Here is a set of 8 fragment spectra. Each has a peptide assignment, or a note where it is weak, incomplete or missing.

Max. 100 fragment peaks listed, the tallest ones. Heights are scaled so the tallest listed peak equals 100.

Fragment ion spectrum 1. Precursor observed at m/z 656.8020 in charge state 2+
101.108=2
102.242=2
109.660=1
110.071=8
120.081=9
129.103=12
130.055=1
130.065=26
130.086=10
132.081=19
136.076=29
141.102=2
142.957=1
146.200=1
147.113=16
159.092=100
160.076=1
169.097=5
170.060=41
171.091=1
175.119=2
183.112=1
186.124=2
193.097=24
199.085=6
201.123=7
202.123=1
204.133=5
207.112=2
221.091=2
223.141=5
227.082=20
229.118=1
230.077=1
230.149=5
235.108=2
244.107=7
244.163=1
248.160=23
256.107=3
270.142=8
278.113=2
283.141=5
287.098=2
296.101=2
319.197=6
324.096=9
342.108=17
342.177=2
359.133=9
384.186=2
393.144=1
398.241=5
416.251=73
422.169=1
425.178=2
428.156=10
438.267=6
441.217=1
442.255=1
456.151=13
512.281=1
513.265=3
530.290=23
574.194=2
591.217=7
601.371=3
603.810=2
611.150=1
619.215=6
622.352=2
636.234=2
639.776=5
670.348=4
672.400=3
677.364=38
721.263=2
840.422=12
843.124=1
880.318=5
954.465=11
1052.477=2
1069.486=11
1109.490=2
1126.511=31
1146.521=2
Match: WGDNYFNPATK (prob. 99%)
Fragment matches: [(101.108, "immonium K"), (120.081, "immonium F"), (129.103, "y1-H2O"), (130.086, "y1-NH3"), (136.076, "immonium Y"), (141.102, "int. PA-CO"), (147.113, "y1"), (159.092, "immonium W"), (169.097, "int. PA"), (230.077, "int. DN"), (230.149, "y2-H2O"), (244.107, "b2"), (248.160, "y2"), (270.142, "int. PAT"), (278.113, "int. NY"), (283.141, "int. NPA"), (287.098, "int. GDN"), (319.197, "y3"), (359.133, "b3"), (384.186, "int. NPAT"), (398.241, "y4-H2O"), (416.251, "y4"), (425.178, "int. NYF"), (456.151, "b4-NH3"), (512.281, "y5-H2O"), (513.265, "y5-NH3"), (530.290, "y5"), (619.215, "b5-NH3"), (636.234, "b5"), (677.364, "y6"), (840.422, "y7"), (880.318, "b7-NH3"), (954.465, "y8"), (1052.477, "y9-NH3"), (1069.486, "y9"), (1109.490, "y10-NH3"), (1126.511, "y10")]

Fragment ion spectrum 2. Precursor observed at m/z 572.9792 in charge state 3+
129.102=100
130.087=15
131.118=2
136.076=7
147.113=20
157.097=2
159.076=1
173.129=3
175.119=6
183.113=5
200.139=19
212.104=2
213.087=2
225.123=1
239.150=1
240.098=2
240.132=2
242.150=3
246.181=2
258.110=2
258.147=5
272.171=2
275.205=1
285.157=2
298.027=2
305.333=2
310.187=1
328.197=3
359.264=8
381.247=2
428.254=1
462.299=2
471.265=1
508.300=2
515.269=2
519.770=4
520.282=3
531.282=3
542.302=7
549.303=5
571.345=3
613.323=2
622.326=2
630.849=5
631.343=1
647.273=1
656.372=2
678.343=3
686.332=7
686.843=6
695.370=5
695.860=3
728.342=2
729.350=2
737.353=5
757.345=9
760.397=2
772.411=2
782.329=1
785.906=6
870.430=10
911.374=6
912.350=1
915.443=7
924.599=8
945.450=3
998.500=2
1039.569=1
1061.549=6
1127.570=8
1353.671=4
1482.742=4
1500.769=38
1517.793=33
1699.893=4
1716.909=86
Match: AKQEAKPNEKPDLVK and a sodium ion in place of a proton (+21.982 Da), position not fixed by the fragments (prob. 90%)
Fragment matches: [(129.102, "y1-H2O"), (130.087, "y1-NH3"), (147.113, "y1"), (183.113, "b2-NH3"), (200.139, "b2"), (246.181, "y2"), (310.187, "b3-H2O"), (328.197, "b3"), (359.264, "y3"), (531.282, "y9^2"), (549.303, "y14^3"), (571.345, "y5"), (613.323, "b11-H2O^2"), (622.326, "b11^2"), (630.849, "y11^2"), (656.372, "b6"), (695.370, "y12^2"), (785.906, "b14^2"), (1500.769, "y13-NH3"), (1517.793, "y13")]

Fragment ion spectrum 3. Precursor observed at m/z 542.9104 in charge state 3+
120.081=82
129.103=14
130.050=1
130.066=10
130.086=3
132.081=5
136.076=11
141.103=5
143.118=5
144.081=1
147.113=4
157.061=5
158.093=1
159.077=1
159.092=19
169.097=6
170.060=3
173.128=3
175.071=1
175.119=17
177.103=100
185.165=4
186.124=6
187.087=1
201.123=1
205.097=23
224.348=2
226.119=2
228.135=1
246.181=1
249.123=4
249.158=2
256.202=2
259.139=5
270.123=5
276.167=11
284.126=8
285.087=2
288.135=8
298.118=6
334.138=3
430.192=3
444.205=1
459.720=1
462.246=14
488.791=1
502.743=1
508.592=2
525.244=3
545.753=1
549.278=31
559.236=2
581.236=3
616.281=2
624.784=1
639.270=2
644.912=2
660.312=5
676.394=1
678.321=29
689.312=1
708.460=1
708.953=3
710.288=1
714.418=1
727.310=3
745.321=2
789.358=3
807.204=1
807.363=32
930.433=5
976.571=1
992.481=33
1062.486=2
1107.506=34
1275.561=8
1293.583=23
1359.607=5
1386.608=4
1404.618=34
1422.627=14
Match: GFEWDK[Carbamidomethyl]EESWTR (prob. 70%)
Fragment matches: [(120.081, "immonium F"), (158.093, "y1-NH3"), (159.092, "immonium W"), (175.119, "y1"), (177.103, "a2"), (187.087, "b2-H2O"), (205.097, "b2"), (259.139, "y2-NH3"), (270.123, "int. WT-H2O"), (276.167, "y2"), (288.135, "int. WT"), (334.138, "b3"), (430.192, "int. DK[Carbamidomethyl]E"), (462.246, "y3"), (549.278, "y4"), (559.236, "int. DK[Carbamidomethyl]EE"), (660.312, "y5-H2O"), (678.321, "y5"), (789.358, "y6-H2O"), (807.363, "y6"), (992.481, "y7"), (1107.506, "y8"), (1293.583, "y9"), (1404.618, "y10-H2O"), (1422.627, "y10")]

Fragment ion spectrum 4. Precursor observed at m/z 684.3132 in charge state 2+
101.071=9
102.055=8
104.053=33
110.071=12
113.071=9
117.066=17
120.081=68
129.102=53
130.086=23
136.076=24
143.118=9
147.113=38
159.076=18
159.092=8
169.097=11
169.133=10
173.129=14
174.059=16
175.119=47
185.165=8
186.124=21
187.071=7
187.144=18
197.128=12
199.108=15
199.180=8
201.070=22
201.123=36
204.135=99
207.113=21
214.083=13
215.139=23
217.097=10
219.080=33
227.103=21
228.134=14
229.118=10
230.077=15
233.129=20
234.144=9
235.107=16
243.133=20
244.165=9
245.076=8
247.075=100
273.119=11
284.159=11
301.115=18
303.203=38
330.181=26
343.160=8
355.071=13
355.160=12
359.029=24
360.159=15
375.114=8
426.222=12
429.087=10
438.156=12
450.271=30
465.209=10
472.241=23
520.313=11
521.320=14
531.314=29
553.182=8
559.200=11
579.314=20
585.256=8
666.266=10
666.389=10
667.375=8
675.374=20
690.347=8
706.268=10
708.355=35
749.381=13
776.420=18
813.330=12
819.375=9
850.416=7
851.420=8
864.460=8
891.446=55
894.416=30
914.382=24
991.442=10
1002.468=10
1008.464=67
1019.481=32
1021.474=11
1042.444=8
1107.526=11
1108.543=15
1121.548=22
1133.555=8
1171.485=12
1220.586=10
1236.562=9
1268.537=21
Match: MDINE[Carbamidomethyl]EEFVGK (prob. 75%)
Fragment matches: [(102.055, "immonium E"), (104.053, "immonium M"), (120.081, "immonium F"), (129.102, "y1-H2O"), (130.086, "y1-NH3"), (147.113, "y1"), (186.124, "y2-H2O"), (204.135, "y2"), (219.080, "a2"), (247.075, "b2"), (303.203, "y3"), (343.160, "int. DIN"), (360.159, "b3"), (450.271, "y4"), (559.200, "int. NE[Carbamidomethyl]EE"), (579.314, "y5"), (690.347, "y6-H2O"), (708.355, "y6"), (894.416, "y7"), (991.442, "y8-NH3"), (1008.464, "y8"), (1121.548, "y9")]

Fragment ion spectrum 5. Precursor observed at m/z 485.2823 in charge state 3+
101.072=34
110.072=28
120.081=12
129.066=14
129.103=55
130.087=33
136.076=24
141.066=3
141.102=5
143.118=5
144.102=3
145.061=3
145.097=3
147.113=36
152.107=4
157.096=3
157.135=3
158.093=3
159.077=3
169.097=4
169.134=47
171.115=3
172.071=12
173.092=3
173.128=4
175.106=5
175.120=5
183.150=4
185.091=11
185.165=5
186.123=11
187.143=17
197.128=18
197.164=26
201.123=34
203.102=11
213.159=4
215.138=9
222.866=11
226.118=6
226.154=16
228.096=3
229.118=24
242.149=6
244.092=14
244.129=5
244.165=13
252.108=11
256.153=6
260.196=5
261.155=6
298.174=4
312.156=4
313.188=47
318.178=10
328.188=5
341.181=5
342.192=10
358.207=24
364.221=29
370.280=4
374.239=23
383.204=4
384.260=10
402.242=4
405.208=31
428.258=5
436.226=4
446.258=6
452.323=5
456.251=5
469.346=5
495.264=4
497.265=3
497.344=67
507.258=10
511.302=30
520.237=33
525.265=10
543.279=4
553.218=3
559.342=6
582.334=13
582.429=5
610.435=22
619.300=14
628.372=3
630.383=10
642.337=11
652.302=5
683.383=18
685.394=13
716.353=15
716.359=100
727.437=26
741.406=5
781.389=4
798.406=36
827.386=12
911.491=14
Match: [Carbamidomethyl]-KVVIIQPVDSGNK (prob. 85%); alternatively K[Carbamidomethyl]VVIIQPVDSGNK (prob. 5%)
Same sequence; the site is what is uncertain.
Fragment matches for the first candidate: [(101.072, "immonium Q"), (129.103, "y1-H2O"), (130.087, "y1-NH3"), (147.113, "y1"), (186.123, "b1"), (244.129, "y2-NH3"), (252.108, "y5-NH3^2"), (261.155, "y2"), (312.156, "int. PVD"), (318.178, "y3"), (384.260, "b3"), (405.208, "y4"), (469.346, "a4"), (497.344, "b4"), (520.237, "y5"), (582.429, "a5"), (610.435, "b5"), (619.300, "y6"), (716.359, "y7"), (827.386, "y8-NH3")]

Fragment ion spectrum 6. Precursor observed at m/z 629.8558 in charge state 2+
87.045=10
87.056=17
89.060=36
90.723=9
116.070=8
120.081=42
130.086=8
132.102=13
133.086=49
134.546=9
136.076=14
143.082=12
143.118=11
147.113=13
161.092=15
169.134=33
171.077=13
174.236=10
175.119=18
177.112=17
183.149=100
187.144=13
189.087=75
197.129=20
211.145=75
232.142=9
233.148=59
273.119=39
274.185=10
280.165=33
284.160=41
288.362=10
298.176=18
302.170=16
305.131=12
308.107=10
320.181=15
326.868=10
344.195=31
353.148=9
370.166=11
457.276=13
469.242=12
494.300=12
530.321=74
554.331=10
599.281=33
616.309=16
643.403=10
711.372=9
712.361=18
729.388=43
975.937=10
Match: TGNPVFLPISTL (prob. 99%)
Fragment matches: [(87.056, "immonium N"), (120.081, "immonium F"), (132.102, "y1"), (233.148, "y2"), (273.119, "b3"), (280.165, "int. PIS-H2O"), (298.176, "int. PIS"), (302.170, "y3-H2O"), (320.181, "y3"), (344.195, "int. PVF"), (353.148, "b4-NH3"), (370.166, "b4"), (469.242, "b5"), (530.321, "y5"), (554.331, "int. PVFLP"), (599.281, "b6-NH3"), (616.309, "b6"), (643.403, "y6"), (711.372, "b7-H2O"), (712.361, "b7-NH3"), (729.388, "b7")]

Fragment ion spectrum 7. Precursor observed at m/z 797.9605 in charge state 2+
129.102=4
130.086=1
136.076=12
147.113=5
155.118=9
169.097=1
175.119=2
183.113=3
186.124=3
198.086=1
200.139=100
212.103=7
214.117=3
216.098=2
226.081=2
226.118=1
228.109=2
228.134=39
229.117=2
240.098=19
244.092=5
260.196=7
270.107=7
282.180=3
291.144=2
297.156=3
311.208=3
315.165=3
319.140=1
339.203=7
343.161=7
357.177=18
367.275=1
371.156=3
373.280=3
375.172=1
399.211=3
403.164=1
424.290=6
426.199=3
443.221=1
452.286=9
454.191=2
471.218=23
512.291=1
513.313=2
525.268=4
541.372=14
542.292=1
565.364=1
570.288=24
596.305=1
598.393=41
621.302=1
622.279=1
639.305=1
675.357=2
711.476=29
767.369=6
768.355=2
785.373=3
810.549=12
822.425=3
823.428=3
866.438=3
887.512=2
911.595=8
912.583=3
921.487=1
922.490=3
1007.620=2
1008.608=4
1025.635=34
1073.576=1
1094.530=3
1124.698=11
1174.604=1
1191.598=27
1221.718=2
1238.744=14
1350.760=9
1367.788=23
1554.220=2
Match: [Carbamidomethyl]-AVENVNTVIGPALIK (prob. 70%)
Fragment matches: [(129.102, "y1-H2O"), (130.086, "y1-NH3"), (147.113, "y1"), (169.097, "int. PA"), (186.124, "int. NV-CO"), (198.086, "int. NT-H2O"), (200.139, "a2"), (214.117, "int. NV"), (216.098, "int. NT"), (226.081, "int. EN-H2O"), (226.118, "int. GPA"), (228.134, "b2"), (229.117, "int. VE"), (244.092, "int. EN"), (260.196, "y2"), (282.180, "int. PAL"), (297.156, "int. VNT-H2O"), (315.165, "int. VNT"), (339.203, "int. IGPA"), (343.161, "int. VEN"), (357.177, "b3"), (373.280, "y3"), (443.221, "a4"), (454.191, "b4-NH3"), (471.218, "b4"), (541.372, "y5"), (542.292, "a5"), (570.288, "b5"), (598.393, "y6"), (711.476, "y7"), (767.369, "b7-H2O"), (768.355, "b7-NH3"), (785.373, "b7"), (810.549, "y8"), (866.438, "b8-H2O"), (911.595, "y9"), (1007.620, "y10-H2O"), (1008.608, "y10-NH3"), (1025.635, "y10"), (1124.698, "y11"), (1221.718, "y12-NH3"), (1238.744, "y12"), (1350.760, "y13-NH3"), (1367.788, "y13")]

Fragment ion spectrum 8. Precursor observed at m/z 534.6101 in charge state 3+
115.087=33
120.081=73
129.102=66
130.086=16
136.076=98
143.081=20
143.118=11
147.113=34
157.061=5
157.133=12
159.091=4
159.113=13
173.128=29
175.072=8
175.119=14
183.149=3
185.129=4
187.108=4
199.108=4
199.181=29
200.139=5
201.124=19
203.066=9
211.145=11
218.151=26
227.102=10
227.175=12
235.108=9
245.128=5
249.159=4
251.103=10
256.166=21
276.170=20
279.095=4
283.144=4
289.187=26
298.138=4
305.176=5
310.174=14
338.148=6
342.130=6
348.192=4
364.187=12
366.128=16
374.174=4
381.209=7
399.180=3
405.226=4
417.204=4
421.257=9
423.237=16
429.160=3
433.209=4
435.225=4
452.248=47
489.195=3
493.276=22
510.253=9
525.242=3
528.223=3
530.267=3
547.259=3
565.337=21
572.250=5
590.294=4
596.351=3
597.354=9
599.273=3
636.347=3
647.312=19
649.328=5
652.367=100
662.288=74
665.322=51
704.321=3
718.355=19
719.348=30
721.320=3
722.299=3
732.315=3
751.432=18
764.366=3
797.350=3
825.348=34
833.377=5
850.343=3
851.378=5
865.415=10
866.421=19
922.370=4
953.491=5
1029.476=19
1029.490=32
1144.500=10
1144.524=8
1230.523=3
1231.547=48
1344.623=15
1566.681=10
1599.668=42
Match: FKFPEN[Deamidated]SVSLYAAK (prob. 99%)
Fragment matches: [(120.081, "immonium F"), (129.102, "y1-H2O"), (130.086, "y1-NH3"), (136.076, "immonium Y"), (147.113, "y1"), (200.139, "y2-H2O"), (201.124, "y2-NH3"), (218.151, "y2"), (276.170, "b2"), (289.187, "y3"), (342.130, "int. PEN[Deamidated]"), (348.192, "int. LYA"), (364.187, "int. SLY"), (374.174, "b6-NH3^2"), (405.226, "b3-H2O"), (423.237, "b3"), (429.160, "int. PEN[Deamidated]S"), (435.225, "y4-NH3"), (452.248, "y4"), (489.195, "int. FPEN[Deamidated]"), (510.253, "b9-H2O^2"), (565.337, "y5"), (590.294, "y11^2"), (649.328, "b5"), (652.367, "y6"), (719.348, "b13-H2O^2"), (751.432, "y7"), (764.366, "b6"), (833.377, "b7-H2O"), (851.378, "b7"), (953.491, "y9")]

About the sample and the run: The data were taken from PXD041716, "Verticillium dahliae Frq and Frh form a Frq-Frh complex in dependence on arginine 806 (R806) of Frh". Organism of origin: Verticillium dahliae JR2. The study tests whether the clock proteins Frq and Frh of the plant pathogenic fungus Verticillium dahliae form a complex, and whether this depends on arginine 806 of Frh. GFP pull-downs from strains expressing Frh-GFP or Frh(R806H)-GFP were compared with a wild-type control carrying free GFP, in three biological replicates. Protein cleavage by trypsin. Instrument = Q Exactive HF. Fragment m/z values are singly charged equivalents where a charge could be assigned, and as recorded otherwise.